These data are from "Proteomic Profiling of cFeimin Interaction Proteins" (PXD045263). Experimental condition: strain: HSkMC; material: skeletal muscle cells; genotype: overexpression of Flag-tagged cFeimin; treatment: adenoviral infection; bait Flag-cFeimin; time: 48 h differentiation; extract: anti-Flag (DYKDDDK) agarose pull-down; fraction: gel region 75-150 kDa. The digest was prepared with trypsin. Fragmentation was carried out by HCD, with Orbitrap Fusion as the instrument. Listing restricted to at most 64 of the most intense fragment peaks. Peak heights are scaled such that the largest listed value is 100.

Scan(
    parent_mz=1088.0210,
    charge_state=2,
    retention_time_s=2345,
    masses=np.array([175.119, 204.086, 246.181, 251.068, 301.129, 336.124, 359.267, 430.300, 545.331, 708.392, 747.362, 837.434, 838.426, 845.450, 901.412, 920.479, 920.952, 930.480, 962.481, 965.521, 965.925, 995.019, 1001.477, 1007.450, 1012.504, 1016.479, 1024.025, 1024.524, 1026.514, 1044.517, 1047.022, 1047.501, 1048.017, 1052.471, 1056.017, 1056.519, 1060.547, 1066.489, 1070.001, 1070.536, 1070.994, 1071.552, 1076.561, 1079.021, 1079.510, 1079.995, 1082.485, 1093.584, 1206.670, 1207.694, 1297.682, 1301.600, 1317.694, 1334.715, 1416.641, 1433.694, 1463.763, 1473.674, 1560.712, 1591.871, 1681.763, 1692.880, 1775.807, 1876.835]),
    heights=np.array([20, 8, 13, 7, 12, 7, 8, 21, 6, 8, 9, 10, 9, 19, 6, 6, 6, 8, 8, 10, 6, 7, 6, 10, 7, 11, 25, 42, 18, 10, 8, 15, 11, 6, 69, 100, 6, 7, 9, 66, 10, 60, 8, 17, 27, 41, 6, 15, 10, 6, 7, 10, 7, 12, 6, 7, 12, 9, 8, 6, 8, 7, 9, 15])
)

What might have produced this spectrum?
STM(ox)M(ox)TQEQIQKEYDALVK
Chance of being right: 99%

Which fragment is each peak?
{"246.181": "y2", "336.124": "b3", "359.267": "y3", "430.300": "y4", "545.331": "y5", "708.392": "y6", "837.434": "y7", "838.426": "y14-NH3²⁺", "920.479": "y15²⁺", "965.521": "y8", "1012.504": "y17-CH4SO²⁺", "1044.517": "y17²⁺", "1056.017": "precursor-CH4SO²⁺", "1056.519": "precursor-CH4SO²⁺ iso1", "1076.561": "y9-NH3", "1079.021": "precursor-H2O²⁺", "1079.510": "precursor-NH3²⁺", "1093.584": "y9", "1206.670": "y10", "1317.694": "y11-NH3", "1334.715": "y11", "1463.763": "y12", "1692.880": "y14"}

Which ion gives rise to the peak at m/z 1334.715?
m/z 1334.715, ion y11, the last 11 residues (QIQKEYDALVK), charge 1+.

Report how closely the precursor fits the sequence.
That is an error of +1.8 ppm, since the calculated m/z is 1088.0190.